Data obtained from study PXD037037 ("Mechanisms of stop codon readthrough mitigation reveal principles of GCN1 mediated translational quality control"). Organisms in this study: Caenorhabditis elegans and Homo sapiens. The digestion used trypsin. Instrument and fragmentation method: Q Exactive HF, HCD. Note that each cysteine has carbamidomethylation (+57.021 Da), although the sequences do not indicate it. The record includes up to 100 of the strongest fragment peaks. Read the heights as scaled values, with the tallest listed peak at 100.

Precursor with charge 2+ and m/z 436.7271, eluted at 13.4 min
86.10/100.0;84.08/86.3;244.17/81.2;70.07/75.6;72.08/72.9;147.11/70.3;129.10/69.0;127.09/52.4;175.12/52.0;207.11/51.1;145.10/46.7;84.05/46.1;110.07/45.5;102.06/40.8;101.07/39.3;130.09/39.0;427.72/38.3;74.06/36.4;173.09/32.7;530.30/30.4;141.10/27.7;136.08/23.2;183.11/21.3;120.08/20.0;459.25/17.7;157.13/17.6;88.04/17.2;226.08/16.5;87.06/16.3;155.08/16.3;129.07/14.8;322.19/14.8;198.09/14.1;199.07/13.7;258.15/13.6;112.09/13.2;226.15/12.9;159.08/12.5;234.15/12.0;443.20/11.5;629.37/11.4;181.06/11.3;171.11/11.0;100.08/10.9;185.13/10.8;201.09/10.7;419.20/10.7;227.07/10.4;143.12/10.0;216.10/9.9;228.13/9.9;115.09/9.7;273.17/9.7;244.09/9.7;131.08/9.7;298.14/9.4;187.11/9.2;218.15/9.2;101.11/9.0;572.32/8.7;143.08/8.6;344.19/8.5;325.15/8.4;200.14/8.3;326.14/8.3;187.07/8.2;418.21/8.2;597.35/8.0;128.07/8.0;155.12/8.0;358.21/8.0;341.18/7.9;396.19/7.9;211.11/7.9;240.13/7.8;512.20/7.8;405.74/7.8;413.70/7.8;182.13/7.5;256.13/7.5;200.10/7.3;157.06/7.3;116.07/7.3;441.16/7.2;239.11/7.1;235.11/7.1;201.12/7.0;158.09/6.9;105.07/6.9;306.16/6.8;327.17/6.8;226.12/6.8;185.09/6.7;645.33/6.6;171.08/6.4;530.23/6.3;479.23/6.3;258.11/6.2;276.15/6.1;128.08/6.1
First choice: QDVATNPK
Estimated confidence: very strong
Precursor mass error: -0.3 ppm
Explained intensity: 43%
Cleavages seen: 5 of 7
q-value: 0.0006
Protein: Egalitarian protein homolog (egal-1, Q17902)
Order not fixed by the main ion series: Q1-D2, V3-A4
Annotated peaks: 70.07: imm(P), 72.08: imm(V), 74.06: imm(T), 84.05: imm(Q-17), 84.08: imm(K-17), 87.06: imm(N), 88.04: imm(D), 101.07: a1, 101.11: imm(K), 129.10: y1-18, 130.09: y1-17, 147.11: y1, 216.10: a2, 226.08: b2-18, 226.15: y2-18, 227.07: b2-17, 244.09: b2, 244.17: y2, 325.15: b3-18, 326.14: b3-17, 341.18: y3-17, 358.21: y3, 396.19: b4-18, 427.72: p-18^2, 459.25: y4, 629.37: y6